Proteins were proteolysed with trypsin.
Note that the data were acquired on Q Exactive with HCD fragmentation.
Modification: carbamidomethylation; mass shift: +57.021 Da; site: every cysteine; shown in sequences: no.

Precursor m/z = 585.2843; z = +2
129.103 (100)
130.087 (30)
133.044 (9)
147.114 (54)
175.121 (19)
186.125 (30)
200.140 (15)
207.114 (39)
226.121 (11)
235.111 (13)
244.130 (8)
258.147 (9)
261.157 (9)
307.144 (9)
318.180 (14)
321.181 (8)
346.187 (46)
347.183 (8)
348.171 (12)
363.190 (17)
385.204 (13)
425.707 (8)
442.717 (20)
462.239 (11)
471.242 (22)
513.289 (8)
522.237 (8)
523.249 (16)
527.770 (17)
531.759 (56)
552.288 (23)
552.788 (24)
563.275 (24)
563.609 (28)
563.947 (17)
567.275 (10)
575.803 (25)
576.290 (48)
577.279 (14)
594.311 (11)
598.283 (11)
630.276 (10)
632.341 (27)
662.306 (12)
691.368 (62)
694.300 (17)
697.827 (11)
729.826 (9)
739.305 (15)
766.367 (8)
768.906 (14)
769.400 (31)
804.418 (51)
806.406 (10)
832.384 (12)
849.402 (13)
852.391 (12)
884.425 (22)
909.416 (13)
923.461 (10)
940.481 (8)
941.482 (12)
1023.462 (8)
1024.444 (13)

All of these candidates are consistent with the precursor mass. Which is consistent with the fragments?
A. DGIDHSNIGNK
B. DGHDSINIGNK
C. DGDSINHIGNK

A
A count of matched b and y ions gives 13 for A, 8 for B and 8 for C.

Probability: 99%
Fragment matches: 129.10 = y1-H2O, 130.09 = y1-NH3, 147.11 = y1, 244.13 = y2-NH3, 258.15 = a3, 261.16 = y2, 318.18 = y3, 385.20 = y7²⁺, 442.72 = y8²⁺, 527.77 = y10²⁺, 632.34 = y6, 739.31 = b7, 769.40 = y7, 852.39 = b8, 884.43 = y8, 909.42 = b9, 1023.46 = b10